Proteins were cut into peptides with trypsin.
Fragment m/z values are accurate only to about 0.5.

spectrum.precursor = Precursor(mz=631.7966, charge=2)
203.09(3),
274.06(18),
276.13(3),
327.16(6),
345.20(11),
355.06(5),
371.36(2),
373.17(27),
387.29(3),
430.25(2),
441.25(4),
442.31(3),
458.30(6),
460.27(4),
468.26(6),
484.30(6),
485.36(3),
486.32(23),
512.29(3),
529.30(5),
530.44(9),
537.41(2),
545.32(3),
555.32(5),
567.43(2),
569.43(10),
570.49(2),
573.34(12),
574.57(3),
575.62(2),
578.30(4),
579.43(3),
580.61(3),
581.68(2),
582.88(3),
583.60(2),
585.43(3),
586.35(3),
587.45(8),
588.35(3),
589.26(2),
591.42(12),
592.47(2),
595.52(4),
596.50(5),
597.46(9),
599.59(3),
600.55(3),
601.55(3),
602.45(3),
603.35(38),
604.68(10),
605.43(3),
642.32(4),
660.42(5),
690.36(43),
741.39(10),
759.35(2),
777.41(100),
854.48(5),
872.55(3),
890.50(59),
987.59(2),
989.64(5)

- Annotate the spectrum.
  y7 777.41
y8 890.50
y6 690.36
y5 603.35
b4 373.17
b5 486.32
b3 274.06
b6 573.34
a4 345.20
b5-18 468.26
a5 458.30
b6-18 555.32
b9-18 854.48
y9 989.64
b7 660.42
b7-18 642.32
b2 203.09
y2 276.13
a6 545.32
b10 987.59
y7-18 759.35

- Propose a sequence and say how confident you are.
  #1 SDAVISSPDDTR (99%)